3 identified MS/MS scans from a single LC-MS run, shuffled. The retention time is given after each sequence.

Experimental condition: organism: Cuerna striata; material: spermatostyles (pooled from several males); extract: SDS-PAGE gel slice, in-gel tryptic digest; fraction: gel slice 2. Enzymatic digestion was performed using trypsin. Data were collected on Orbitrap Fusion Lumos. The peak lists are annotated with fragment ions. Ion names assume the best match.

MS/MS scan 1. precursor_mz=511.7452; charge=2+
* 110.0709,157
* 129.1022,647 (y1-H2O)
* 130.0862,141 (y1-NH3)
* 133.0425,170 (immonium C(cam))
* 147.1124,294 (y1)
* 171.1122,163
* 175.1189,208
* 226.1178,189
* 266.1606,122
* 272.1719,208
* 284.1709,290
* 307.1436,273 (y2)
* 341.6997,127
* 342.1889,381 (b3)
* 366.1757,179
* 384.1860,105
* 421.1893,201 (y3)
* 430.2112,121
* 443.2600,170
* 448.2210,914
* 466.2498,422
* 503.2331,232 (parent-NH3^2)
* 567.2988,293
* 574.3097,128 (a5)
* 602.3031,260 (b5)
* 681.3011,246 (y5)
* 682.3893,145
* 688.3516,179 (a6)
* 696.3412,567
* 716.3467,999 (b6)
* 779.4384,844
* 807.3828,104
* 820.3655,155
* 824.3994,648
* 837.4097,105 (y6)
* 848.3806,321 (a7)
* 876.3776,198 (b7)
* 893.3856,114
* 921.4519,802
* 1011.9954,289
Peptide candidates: {"GQRPYNC(+57.02)K": "99%"}
Elution time: 20.5 minutes

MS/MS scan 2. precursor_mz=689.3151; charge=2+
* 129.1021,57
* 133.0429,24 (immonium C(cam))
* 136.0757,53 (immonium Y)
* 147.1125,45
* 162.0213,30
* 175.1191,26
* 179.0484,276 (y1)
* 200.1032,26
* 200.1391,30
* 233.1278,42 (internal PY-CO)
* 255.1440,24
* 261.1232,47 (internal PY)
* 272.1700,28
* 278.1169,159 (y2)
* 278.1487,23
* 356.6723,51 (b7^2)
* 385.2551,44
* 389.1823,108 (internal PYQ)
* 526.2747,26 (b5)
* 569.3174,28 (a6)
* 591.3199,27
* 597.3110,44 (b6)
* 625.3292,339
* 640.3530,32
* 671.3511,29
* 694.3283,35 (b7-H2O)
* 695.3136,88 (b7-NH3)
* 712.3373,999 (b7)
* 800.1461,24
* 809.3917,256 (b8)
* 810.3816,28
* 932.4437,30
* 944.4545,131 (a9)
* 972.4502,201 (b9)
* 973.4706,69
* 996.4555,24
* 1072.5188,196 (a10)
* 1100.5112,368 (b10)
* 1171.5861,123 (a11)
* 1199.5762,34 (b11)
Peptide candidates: {"RPSANADPYQVC(+57.02)": "99%"}
Elution time: 47.5 minutes

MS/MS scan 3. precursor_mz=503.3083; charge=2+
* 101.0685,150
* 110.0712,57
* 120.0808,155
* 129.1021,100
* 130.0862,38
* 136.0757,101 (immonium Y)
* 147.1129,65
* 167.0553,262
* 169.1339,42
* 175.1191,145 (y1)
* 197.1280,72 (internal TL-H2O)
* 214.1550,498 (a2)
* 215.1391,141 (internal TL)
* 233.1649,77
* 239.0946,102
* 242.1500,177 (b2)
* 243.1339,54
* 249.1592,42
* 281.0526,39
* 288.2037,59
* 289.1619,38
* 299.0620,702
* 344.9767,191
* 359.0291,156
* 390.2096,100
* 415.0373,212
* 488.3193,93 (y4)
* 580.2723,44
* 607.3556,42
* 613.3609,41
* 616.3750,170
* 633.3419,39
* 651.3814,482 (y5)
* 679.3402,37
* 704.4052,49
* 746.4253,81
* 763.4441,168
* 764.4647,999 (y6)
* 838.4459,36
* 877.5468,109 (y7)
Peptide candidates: {"(+57.02)-ALIYTLVR": "85%"}
Elution time: 78.7 minutes